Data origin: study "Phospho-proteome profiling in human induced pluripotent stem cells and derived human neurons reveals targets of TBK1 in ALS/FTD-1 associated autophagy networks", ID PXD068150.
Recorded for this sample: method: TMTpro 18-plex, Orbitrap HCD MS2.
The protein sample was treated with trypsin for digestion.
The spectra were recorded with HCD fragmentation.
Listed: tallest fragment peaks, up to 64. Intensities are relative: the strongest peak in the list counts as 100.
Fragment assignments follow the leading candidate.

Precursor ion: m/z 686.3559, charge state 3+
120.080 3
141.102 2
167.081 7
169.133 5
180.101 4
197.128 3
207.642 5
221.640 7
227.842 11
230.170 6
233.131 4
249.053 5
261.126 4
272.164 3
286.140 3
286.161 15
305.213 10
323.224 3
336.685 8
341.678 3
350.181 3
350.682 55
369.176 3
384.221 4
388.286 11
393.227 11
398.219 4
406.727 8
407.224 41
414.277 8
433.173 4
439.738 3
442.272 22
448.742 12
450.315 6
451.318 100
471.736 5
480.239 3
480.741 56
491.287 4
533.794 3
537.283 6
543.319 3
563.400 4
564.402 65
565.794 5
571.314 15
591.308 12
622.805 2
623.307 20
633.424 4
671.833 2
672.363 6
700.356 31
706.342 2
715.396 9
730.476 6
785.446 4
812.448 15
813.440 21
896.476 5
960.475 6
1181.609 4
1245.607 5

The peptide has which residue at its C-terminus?
Lysine, i.e. K.

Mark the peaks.
451.318 is y1 | 564.402 is y2 | 480.741 is b5++ | 350.682 is b3++ | 407.224 is b4++ | 700.356 is b3 | 442.272 is b1 | 813.440 is b4 | 623.307 is b8++ | 571.314 is b2 | 286.161 is b2++ | 812.448 is y4 | 305.213 is cleaved tag | 715.396 is y3 | 406.727 is y4++ | 414.277 is a1 | 221.640 is b1++ | 672.363 is a3 | 960.475 is b5 | 537.283 is b6++ | 896.476 is b5-CH4SO | 471.736 is b5-H2O++ | 249.053 is PC[+47.9847] internal | 565.794 is b7++ | 1245.607 is b8 | 785.446 is a4 | 1181.609 is b8-CH4SO | 261.126 is LM[+15.9949] internal | 398.219 is b4-H2O++ | 433.173 is M[+15.9949]LGD internal | 233.131 is LM[+15.9949]-CO internal | 341.678 is b3-H2O++ | 543.319 is a2 | 286.140 is LGD internal | 671.833 is b9++ | 622.805 is y8++

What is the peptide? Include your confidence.
[+304.2071]-HEELM[+15.9949]LGDPC[+47.9847]LK[+304.2071], very likely, 90%

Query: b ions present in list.
b1, b2, b3, b4, b5, b6, b7, b8 and b9.